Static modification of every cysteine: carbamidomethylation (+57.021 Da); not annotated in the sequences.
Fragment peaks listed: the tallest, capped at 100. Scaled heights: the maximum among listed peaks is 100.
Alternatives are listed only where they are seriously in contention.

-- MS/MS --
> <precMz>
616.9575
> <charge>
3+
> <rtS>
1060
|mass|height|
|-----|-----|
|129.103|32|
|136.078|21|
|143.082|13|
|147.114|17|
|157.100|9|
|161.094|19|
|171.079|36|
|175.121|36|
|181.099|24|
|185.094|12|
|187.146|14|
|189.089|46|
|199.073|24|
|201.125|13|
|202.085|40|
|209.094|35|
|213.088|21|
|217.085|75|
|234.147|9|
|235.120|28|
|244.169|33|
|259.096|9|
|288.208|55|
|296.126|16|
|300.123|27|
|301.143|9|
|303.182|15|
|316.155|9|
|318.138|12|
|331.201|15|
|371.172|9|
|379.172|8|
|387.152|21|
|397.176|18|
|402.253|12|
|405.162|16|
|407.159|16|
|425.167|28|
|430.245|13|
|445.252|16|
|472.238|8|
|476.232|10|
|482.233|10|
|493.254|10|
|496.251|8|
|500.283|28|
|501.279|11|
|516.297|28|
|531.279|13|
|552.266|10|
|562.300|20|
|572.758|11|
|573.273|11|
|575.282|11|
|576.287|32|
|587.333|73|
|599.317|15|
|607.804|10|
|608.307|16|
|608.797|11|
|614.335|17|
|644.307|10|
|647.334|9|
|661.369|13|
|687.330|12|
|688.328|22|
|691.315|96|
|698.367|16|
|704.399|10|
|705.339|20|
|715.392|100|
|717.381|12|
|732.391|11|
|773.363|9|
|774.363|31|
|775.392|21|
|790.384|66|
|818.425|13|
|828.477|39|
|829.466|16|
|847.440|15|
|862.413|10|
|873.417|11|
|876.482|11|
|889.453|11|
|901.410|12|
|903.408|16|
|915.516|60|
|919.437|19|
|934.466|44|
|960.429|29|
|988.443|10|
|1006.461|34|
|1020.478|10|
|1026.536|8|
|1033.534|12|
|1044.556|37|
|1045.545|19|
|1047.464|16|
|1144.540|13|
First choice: HPSK(+43.01)PDPSGECNPDLR [strong]
Formula: C75H117N25O28S
Monoisotopic mass: 1847.8221 Da
Mass error: +15.5 ppm
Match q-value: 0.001
Protein's organism: Homo sapiens
Ion assignments:
y1 175.12
y2 288.21
y4 500.28
y5 614.34
y6 774.36
y7 903.41
y8 960.43
y9 1047.46
y10^2 572.76
b2 235.12
b4 493.25
b6 705.34
y6-NH3^2 379.17
b4-NH3 476.23
b5-NH3 573.27
b6-H2O 687.33

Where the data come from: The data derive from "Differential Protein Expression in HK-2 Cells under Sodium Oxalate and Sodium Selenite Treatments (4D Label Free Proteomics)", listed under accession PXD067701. Sample origin: Homo sapiens. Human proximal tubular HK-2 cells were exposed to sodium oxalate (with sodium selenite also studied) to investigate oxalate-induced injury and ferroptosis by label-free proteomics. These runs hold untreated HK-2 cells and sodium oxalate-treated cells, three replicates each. The proteins underwent trypsin digestion. These are HCD spectra acquired on Q Exactive.